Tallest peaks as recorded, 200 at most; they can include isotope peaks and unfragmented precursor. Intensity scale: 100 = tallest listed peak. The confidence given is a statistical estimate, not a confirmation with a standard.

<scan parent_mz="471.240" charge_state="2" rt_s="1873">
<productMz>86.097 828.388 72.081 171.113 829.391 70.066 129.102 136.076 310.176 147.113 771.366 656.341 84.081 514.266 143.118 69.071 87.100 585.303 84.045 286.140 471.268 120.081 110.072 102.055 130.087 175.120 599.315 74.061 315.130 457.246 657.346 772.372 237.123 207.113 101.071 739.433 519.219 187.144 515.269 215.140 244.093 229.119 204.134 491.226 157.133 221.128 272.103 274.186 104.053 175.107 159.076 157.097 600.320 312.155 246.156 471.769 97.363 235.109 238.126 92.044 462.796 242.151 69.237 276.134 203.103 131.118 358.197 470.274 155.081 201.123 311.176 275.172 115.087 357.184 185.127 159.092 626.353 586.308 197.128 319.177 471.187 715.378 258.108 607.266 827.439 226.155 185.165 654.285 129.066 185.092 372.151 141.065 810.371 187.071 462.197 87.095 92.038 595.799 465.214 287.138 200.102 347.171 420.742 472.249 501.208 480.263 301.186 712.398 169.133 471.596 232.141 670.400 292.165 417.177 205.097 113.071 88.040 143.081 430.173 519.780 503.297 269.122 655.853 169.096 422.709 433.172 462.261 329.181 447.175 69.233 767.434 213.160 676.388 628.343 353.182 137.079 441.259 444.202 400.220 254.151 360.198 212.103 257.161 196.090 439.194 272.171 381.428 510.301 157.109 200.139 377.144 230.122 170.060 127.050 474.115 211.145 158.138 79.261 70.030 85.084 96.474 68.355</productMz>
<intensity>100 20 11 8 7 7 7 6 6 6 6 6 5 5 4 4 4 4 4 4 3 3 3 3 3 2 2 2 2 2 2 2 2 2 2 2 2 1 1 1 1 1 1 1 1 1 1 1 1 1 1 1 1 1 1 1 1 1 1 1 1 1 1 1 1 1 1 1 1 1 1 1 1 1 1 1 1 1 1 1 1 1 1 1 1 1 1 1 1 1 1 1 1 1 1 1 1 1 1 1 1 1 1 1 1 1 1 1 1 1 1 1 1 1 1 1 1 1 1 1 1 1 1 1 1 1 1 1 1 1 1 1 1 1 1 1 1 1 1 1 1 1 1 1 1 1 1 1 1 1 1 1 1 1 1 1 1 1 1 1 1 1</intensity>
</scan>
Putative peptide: IGDAAGFYK
Probability correct: 0.99
Theoretical neutral mass: 940.4654 Da
Explained intensity: 67%
Cleavages seen: 8 of 8
Protein: Orotidine 5'-phosphate decarboxylase (pyrF, A1AY33)
Taxon: Paracoccus denitrificans
Measured neutral mass: 940.465 Da
Stretches of unproven order: none
Matched peaks:
86.097 → immonium L/I
828.388 → y8
171.113 → b2
829.391 → y8 M+1
129.102 → y1-H2O
136.076 → immonium Y
310.176 → y2
147.113 → y1
771.366 → y7
656.341 → y6
84.081 → immonium K-NH3
514.266 → y4
143.118 → a2
87.100 → immonium L/I M+1
585.303 → y5
286.140 → b3
120.081 → immonium F
130.087 → y1-NH3
315.130 → int. GDAA
457.246 → y3
657.346 → y6 M+1
772.372 → y7 M+1
101.071 → int. AG-CO
515.269 → y4 M+1
244.093 → int. GDA
159.076 → int. DA-CO
276.134 → int. AGF
311.176 → y2 M+1
115.087 → int. AA-CO
586.308 → y5 M+1
258.108 → int. DAA
129.066 → int. AG
810.371 → y8-H2O
187.071 → int. DA
200.102 → int. AAG
347.171 → int. AAGF
292.165 → y2-H2O
205.097 → int. GF
88.040 → immonium D
143.081 → int. AA
137.079 → immonium Y M+1
439.194 → int. AGFY
85.084 → immonium K-NH3 M+1

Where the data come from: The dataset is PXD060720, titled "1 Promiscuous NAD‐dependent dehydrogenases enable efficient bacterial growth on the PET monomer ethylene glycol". Biological source: Paracoccus denitrificans SD1. Experimental condition: material: cells. The protease here was trypsin. The instrument was Orbitrap Exploris 480, and the fragmentation method was HCD.